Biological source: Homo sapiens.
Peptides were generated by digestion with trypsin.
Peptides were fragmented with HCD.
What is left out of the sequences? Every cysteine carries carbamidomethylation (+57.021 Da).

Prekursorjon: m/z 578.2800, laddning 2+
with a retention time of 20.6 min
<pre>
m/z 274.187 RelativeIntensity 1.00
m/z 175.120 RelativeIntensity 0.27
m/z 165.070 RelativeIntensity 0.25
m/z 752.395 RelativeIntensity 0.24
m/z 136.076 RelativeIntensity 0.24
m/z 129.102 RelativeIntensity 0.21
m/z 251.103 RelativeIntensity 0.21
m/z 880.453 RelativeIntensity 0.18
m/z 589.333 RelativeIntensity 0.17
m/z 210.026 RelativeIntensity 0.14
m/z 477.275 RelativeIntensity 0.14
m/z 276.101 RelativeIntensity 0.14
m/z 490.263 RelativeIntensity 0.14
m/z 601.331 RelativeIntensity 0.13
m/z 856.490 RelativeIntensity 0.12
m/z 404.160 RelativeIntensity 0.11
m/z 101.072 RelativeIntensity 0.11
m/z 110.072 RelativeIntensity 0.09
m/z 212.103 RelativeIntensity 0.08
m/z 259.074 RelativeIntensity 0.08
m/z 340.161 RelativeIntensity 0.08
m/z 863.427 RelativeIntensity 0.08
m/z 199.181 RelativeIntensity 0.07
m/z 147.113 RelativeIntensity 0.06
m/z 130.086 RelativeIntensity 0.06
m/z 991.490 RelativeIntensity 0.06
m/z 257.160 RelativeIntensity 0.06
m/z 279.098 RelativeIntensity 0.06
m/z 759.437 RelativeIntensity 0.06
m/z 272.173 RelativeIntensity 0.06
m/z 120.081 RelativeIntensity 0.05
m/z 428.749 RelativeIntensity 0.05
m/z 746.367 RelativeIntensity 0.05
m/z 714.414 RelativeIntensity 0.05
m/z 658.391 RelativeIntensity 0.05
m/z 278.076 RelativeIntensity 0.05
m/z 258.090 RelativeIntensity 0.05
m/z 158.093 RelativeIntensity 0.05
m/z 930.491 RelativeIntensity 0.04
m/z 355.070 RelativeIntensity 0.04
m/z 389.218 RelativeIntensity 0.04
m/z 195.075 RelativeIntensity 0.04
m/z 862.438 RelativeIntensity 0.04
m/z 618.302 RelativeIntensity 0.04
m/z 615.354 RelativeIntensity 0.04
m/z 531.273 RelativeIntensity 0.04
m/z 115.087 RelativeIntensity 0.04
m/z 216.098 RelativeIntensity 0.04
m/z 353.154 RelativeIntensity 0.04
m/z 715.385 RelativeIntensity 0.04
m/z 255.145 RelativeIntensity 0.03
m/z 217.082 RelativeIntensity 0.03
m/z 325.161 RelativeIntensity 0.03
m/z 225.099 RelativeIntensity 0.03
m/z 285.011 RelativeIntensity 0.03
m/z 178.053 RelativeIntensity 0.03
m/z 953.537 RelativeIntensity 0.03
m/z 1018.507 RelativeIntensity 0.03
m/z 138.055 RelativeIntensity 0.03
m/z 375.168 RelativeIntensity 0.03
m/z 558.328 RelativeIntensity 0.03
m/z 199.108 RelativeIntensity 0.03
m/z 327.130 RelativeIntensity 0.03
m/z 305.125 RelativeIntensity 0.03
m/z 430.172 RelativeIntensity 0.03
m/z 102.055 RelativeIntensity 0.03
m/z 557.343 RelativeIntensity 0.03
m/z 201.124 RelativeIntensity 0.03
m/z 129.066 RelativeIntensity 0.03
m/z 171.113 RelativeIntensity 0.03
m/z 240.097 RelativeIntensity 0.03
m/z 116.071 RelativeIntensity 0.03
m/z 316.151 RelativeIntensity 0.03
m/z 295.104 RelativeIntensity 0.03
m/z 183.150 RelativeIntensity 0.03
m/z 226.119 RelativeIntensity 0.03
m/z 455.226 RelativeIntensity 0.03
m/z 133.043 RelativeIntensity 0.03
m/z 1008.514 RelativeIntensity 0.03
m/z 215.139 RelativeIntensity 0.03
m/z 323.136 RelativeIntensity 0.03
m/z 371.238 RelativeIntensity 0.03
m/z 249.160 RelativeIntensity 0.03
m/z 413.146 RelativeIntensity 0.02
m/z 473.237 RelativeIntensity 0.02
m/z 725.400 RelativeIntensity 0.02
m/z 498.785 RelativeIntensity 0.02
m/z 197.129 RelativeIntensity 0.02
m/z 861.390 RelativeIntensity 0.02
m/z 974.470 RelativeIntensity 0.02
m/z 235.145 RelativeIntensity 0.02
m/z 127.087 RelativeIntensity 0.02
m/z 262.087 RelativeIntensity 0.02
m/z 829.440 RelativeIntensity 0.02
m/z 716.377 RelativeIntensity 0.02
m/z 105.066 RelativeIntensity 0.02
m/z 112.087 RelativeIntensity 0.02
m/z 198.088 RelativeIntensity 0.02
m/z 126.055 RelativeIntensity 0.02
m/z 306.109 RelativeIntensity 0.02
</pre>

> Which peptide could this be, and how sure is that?
M(ox)QQYVTDVR, probable, 90%

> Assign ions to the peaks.
101.072  Q immonium
112.087  R-NH3 immonium
136.076  Y immonium
158.093  y1-NH3
175.120  y1
201.124  internal-VT
212.103  b2-CH4SO
217.082  internal-TD
257.160  y2-NH3
258.090  b2-H2O
259.074  b2-NH3
274.187  y2
276.101  b2
316.151  internal-VTD
340.161  b3-CH4SO
389.218  y3
404.160  b3
473.237  y4-NH3
490.263  y4
589.333  y5
752.395  y6
862.438  y7-H2O
863.427  y7-NH3
880.453  y7
991.490  y8-NH3
1008.514  y8
Another precursor seems to contribute: LLTDVGPAKDK, 2+, precursor 578.83. Ions: y1 147.113, y5 558.328, y7 714.414, y8 829.440, y9 930.491